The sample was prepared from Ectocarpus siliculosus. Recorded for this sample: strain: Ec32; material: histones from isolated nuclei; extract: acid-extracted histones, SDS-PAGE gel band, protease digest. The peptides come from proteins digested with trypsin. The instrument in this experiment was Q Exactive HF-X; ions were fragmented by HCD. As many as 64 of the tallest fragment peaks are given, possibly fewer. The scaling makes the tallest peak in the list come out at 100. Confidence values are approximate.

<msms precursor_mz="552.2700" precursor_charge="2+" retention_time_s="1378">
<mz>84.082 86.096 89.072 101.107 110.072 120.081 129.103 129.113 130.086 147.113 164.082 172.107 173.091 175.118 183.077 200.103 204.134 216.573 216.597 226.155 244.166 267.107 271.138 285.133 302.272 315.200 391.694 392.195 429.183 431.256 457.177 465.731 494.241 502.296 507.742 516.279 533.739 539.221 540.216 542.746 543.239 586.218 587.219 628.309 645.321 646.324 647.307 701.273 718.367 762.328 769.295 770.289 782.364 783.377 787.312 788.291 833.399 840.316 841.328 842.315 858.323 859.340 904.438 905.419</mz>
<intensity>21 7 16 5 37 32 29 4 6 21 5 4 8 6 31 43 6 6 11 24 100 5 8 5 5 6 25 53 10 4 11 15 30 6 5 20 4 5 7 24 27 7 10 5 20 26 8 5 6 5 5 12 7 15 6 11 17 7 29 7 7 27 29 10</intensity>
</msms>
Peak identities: 147.113 y(1), 204.134 y(2), 431.256 y(4), 502.296 y(5), 718.367 y(7), 833.399 y(8), 904.438 y(9), 200.103 b(2), 271.138 b(3), 787.312 b(8), 129.103 y(1)-H2O, 130.086 y(1)-NH3, 507.742 y(10)-H2O^2, 183.077 b(2)-NH3, 770.289 b(8)-NH3, 172.107 a(2), 84.082 immonium K-NH3, 86.096 immonium L/I, 101.107 immonium K
Candidate sequences: {"AQAN[Deamidated]SEANLGK": "99%"}
PTMs: deamidation on N4
Monoisotopic mass: 1102.5255 Da
Precursor mass error: -0.0 ppm
Share of listed intensity explained: 27%
Backbone bonds with an ion: 8 of 10
Source protein: Fructose-bisphosphate aldolase (FBA1, D7FNZ9)
Neutral mass: 1102.525 Da
Residues the ladder does not order: A1-Q2, S5-E6